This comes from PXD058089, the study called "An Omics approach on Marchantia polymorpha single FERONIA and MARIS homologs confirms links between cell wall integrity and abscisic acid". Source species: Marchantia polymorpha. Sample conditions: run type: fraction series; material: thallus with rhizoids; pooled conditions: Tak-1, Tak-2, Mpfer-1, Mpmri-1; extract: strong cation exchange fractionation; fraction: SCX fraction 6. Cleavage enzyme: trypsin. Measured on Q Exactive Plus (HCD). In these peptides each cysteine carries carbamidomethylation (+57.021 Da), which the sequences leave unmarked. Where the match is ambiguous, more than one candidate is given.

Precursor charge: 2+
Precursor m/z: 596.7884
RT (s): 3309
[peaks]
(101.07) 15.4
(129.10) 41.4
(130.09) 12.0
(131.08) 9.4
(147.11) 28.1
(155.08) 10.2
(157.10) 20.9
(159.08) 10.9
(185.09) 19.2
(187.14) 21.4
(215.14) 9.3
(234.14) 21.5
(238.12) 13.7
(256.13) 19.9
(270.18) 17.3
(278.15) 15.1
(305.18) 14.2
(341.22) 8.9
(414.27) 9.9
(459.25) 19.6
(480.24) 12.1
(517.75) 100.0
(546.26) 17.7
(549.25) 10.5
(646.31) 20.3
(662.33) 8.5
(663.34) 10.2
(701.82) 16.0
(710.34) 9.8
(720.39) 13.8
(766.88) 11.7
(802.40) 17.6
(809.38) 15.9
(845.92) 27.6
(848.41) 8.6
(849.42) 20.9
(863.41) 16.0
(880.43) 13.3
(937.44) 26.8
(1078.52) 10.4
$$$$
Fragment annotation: 147.11 y1; 278.15 y2; 720.39 y6; 880.43 y7; 937.44 y8; 517.75 y9++; 546.26 y10++; 159.08 b2; 256.13 b3; 129.10 y1-H2O; 130.09 y1-NH3; 238.12 b3-H2O; 131.08 a2; 155.08 internal-GP
Best match: TGPGCSIEIMK - 99%
Precursor mass error: -0.4 ppm
Explained intensity: 46%
Backbone bonds with an ion: 7 of 10
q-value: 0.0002